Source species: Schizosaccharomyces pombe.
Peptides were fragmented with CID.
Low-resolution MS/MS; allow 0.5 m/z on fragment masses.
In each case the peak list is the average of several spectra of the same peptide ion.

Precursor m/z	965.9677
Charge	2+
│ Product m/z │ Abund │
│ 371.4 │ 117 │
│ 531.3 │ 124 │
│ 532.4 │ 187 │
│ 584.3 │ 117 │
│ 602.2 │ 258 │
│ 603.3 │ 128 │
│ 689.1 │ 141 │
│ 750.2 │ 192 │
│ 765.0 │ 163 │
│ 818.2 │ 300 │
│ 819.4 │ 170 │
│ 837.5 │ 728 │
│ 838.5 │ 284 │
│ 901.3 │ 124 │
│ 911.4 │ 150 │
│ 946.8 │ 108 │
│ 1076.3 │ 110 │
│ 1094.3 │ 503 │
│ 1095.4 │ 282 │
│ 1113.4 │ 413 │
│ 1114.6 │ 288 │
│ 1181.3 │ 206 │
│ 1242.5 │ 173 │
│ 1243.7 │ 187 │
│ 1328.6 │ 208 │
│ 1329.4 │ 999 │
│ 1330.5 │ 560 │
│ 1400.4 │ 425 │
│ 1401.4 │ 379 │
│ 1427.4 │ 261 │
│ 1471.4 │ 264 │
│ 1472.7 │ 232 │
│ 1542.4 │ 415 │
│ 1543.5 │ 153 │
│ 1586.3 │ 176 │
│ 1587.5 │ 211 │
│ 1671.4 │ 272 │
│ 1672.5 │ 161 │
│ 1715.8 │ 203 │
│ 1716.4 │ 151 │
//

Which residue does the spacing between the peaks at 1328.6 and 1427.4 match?
The spacing comes out at 98.8. That corresponds to valine (V), residue mass 99.1.

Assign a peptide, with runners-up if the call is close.
SKEDAASEYISFVDELK (firm, 99%)

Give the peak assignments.
| m/z | ion |
|---|---|
| 531.3 | b5 |
| 602.2 | b6 |
| 689.1 | b7 |
| 750.2 | y6 |
| 818.2 | b8 |
| 837.5 | y7 |
| 838.5 | y7 13C |
| 1076.3 | b10-H2O |
| 1094.3 | b10 |
| 1095.4 | b10 13C |
| 1113.4 | y9 |
| 1114.6 | y9 13C |
| 1181.3 | b11 |
| 1242.5 | y10 |
| 1328.6 | b12 |
| 1329.4 | y11 |
| 1330.5 | y11 13C |
| 1400.4 | y12 |
| 1401.4 | y12 13C |
| 1427.4 | b13 |
| 1471.4 | y13 |
| 1542.4 | b14 |
| 1543.5 | b14 13C |
| 1671.4 | b15 |
| 1672.5 | b15 13C |
| 1715.8 | y15 |

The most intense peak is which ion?
m/z 1329.4 is labelled y11, which refers to the last 11 residues (SEYISFVDELK), charge 1+.

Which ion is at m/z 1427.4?
At m/z 1427.4: b13, corresponding to the first 13 residues (SKEDAASEYISFV), charge 1+.

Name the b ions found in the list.
b5, b6, b7, b8, b10, b11, b12, b13, b14 and b15.